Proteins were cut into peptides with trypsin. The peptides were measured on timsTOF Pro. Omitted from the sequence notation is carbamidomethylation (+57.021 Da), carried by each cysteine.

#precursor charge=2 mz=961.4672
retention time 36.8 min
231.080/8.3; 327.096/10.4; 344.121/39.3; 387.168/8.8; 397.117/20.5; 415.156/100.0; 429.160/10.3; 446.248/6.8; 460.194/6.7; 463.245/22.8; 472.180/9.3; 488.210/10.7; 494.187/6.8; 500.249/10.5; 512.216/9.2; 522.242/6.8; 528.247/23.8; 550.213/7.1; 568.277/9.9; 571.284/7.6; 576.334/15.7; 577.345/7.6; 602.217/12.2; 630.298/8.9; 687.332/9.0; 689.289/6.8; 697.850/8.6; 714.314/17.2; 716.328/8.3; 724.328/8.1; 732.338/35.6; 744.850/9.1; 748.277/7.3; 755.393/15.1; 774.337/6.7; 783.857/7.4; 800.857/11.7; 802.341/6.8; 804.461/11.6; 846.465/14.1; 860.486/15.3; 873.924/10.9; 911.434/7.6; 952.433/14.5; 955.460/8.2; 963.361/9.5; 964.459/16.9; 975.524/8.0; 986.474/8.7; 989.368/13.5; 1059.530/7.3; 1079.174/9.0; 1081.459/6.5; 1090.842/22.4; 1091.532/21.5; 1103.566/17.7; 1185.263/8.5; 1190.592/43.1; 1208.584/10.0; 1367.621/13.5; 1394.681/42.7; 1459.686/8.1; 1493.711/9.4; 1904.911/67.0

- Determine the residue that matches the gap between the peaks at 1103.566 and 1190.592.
  The interval measures 87.026 and matches serine (S), residue mass 87.032.

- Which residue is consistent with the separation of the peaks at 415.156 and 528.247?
  gap=113.091; residue=leucine or isoleucine (L/I); residue mass=113.084

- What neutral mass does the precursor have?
  1920.920 Da, found by subtracting 1.00728 from the m/z and multiplying the difference by 2.

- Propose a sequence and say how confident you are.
  DNNAIGFSGADGNLIQSTK
How sure: 0.99

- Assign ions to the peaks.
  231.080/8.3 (n/a); 327.096/10.4 (b3-NH3); 344.121/39.3 (b3); 387.168/8.8 (n/a); 397.117/20.5 (n/a); 415.156/100.0 (b4); 429.160/10.3 (n/a); 446.248/6.8 (n/a); 460.194/6.7 (n/a); 463.245/22.8 (y4); 472.180/9.3 (n/a); 488.210/10.7 (n/a); 494.187/6.8 (n/a); 500.249/10.5 (a5); 512.216/9.2 (n/a); 522.242/6.8 (n/a); 528.247/23.8 (b5); 550.213/7.1 (n/a); 568.277/9.9 (n/a); 571.284/7.6 (n/a); 576.334/15.7 (y5); 577.345/7.6 (n/a); 602.217/12.2 (n/a); 630.298/8.9 (n/a); 687.332/9.0 (n/a); 689.289/6.8 (n/a); 697.850/8.6 (y14 2+); 714.314/17.2 (b7-H2O); 716.328/8.3 (n/a); 724.328/8.1 (n/a); 732.338/35.6 (b7); 744.850/9.1 (n/a); 748.277/7.3 (n/a); 755.393/15.1 (n/a); 774.337/6.7 (n/a); 783.857/7.4 (n/a); 800.857/11.7 (n/a); 802.341/6.8 (b8-NH3); 804.461/11.6 (n/a); 846.465/14.1 (n/a); 860.486/15.3 (y8); 873.924/10.9 (n/a); 911.434/7.6 (n/a); 952.433/14.5 (n/a); 955.460/8.2 (n/a); 963.361/9.5 (n/a); 964.459/16.9 (n/a); 975.524/8.0 (y9); 986.474/8.7 (n/a); 989.368/13.5 (n/a); 1059.530/7.3 (n/a); 1079.174/9.0 (n/a); 1081.459/6.5 (n/a); 1090.842/22.4 (n/a); 1091.532/21.5 (n/a); 1103.566/17.7 (y11); 1185.263/8.5 (n/a); 1190.592/43.1 (y12); 1208.584/10.0 (n/a); 1367.621/13.5 (n/a); 1394.681/42.7 (y14); 1459.686/8.1 (b15); 1493.711/9.4 (n/a); 1904.911/67.0 (n/a)

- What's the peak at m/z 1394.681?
  Ion y14 is the peak at m/z 1394.681: the last 14 residues (GFSGADGNLIQSTK), charge 1+.

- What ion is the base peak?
  The peak at m/z 415.156 is the ion b4, which here means the first 4 residues (DNNA), charge 1+.